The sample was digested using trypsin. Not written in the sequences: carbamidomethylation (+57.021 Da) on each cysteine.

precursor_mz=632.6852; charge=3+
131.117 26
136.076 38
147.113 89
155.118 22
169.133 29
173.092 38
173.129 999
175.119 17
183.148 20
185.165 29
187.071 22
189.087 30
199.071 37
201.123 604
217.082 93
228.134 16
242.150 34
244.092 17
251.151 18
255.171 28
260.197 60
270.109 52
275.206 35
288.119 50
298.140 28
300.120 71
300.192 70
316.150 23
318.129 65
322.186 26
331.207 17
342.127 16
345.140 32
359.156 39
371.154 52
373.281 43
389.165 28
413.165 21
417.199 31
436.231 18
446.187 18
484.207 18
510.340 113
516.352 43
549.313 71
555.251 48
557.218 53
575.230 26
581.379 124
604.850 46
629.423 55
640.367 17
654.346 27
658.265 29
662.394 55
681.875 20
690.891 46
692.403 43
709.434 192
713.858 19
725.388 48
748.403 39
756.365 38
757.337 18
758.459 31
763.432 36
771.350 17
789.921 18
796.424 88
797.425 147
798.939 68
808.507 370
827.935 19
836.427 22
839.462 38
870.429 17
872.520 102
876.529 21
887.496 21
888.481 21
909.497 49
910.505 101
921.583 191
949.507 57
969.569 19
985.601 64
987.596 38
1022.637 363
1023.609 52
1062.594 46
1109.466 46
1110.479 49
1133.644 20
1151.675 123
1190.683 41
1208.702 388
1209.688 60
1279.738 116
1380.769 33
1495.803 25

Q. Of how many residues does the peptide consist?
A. It has 18 residues.

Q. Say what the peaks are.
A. 147.113 [y1] | 260.197 [y2] | 373.281 [y3] | 510.340 [y4] | 581.379 [y5] | 709.434 [y6] | 808.507 [y7] | 921.583 [y8] | 1022.637 [y9] | 1151.675 [y10] | 1208.702 [y11] | 604.850 [y11²⁺] | 1279.738 [y12] | 640.367 [y12²⁺] | 1380.769 [y13] | 690.891 [y13²⁺] | 1495.803 [y14] | 748.403 [y14²⁺] | 798.939 [y15²⁺] | 201.123 [b2] | 300.192 [b3] | 692.403 [y6-NH3] | 1190.683 [y11-H2O] | 789.921 [y15-H2O²⁺] | 839.462 [y16-H2O²⁺] | 173.129 [a2] | 173.092 [internal TA] | 187.071 [internal GE] | 189.087 [internal TN(deam)-CO] | 199.071 [internal TN(deam)-H2O] | 217.082 [internal TN(deam)] | 228.134 [internal VQ] | 251.151 [internal HI] | 270.109 [internal N(deam)TA-H2O] | 288.119 [internal N(deam)TA] | 298.140 [internal VTN(deam)-H2O] | 300.120 [internal TN(deam)T-H2O] | 316.150 [internal VTN(deam)] | 318.129 [internal TN(deam)T] | 322.186 [internal AHI] | 345.140 [internal N(deam)TAG] | 359.156 [internal TAGE] | 389.165 [internal TN(deam)TA] | 417.199 [internal VTN(deam)T] | 436.231 [internal VQAH]

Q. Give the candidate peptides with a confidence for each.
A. SLVTN(deam)TAGETIVQAHIIK
Probability correct: 99%
Next best: none in contention

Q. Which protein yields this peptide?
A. Altered inheritance of mitochondria protein 21 (SMACR_03393, A0A8S8ZTY2), residues 1090 to 1107.

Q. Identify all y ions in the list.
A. y1, y2, y3, y4, y5, y6, y7, y8, y9, y10, y11, y12, y13, y14 and y15.

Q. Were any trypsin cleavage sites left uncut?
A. The peptide contains none.